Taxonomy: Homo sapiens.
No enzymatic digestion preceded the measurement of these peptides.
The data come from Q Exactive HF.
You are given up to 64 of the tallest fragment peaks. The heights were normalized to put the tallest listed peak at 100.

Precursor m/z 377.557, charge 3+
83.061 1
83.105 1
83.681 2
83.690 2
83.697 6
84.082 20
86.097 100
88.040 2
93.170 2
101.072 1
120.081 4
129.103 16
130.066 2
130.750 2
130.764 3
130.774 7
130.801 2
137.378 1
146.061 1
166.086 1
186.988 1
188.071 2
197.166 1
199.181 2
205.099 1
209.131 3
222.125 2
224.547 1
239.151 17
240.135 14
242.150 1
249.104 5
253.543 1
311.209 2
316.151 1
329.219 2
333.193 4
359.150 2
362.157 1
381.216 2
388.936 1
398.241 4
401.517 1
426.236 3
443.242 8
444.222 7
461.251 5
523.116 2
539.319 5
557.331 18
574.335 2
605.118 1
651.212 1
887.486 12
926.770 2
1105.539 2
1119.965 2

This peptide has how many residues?
It contains 9 residues.

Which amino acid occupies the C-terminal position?
That is tryptophan (W).

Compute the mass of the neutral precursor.
With 1.00728 as the proton mass, (m/z − 1.00728) × 3 = 1129.649 Da.

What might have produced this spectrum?
KSIDLIQKW
How sure: 0.99
Other possibilities: none close

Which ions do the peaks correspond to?
84.082  immonium K-NH3
86.097  immonium L/I
88.040  immonium D
101.072  immonium Q
205.099  y1
242.150  internal IQ
311.209  b3-H2O
316.151  internal SID
329.219  b3
333.193  y2
426.236  b4-H2O
443.242  y3-H2O
444.222  y3-NH3
461.251  y3
539.319  b5-H2O
557.331  b5
574.335  y4

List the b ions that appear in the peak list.
b3 and b5.

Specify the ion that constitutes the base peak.
The ion at m/z 86.097 is immonium L/I, corresponding to the immonium ion of leucine or isoleucine.